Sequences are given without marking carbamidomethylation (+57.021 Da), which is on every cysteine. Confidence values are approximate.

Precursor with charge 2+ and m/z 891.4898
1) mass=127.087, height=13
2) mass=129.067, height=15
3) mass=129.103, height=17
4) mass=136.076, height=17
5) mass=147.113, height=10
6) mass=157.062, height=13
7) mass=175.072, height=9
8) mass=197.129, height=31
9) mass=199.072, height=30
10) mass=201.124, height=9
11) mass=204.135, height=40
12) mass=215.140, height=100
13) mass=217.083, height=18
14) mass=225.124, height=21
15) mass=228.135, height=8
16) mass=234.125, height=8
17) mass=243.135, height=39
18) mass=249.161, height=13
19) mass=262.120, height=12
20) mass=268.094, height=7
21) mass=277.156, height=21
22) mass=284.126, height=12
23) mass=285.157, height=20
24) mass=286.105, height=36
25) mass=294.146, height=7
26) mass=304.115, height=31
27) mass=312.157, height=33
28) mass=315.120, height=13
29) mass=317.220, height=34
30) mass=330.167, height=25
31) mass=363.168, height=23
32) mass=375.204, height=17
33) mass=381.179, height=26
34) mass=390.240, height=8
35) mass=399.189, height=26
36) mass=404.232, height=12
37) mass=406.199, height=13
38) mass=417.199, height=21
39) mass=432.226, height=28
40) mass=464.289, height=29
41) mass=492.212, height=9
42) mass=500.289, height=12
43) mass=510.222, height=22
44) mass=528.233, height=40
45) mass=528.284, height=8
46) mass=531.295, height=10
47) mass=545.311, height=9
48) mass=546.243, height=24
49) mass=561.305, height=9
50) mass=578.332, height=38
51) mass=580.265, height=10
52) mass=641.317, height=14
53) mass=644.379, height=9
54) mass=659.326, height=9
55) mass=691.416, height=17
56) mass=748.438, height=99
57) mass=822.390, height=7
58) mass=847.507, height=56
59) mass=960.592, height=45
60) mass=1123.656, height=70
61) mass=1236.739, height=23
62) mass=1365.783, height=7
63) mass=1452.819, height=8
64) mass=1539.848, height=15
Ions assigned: y1+ (147.113), y2+ (204.135), y3+ (317.220), y4+ (464.289), y5+ (578.332), y6+ (691.416), y7+ (748.438), y8+ (847.507), y9+ (960.592), y10+ (1123.656), y11+ (1236.739), y12+ (1365.783), y13+ (1452.819), y14+ (1539.848), b2+ (243.135), b3+ (330.167), b4+ (417.199), b5+ (546.243), b6+ (659.326), b7+ (822.390), y1-H2O+ (129.103), y5-NH3+ (561.305), b2-H2O+ (225.124), b3-H2O+ (312.157), b4-H2O+ (399.189), b5-H2O+ (528.233), b6-H2O+ (641.317), a2+ (215.140), SS-H2O internal (157.062), SS internal (175.072), SE-H2O internal (199.072), IS internal (201.124), SE internal (217.083), LN internal (228.135), NF-CO internal (234.125), IY-CO internal (249.161), NF internal (262.120), IY internal (277.156), GLN internal (285.157), SSE-H2O internal (286.105), SSE internal (304.115), LNF internal (375.204), IYL internal (390.240), EIY internal (406.199), GLNF internal (432.226), immonium Y (136.076)
Top hit: EISSEIYLVGLNFLGK (99%)
Modified residues: none
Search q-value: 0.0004
Protein: Putative rRNA methyltransferase (PF3D7_1354300, Q8IDF8)
Organism: Plasmodium falciparum
Observed mass: 1780.965 Da
Order not fixed by the main ion series: E1-I2

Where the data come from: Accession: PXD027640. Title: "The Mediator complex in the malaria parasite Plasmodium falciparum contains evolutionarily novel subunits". Biological source: Plasmodium falciparum 3D7. Sample details: strain: 3D7; genotype: PfMed31 HA-tagged; treatment: bait: PfMed31-HA. The protease here was trypsin. Which instrument? Q Exactive.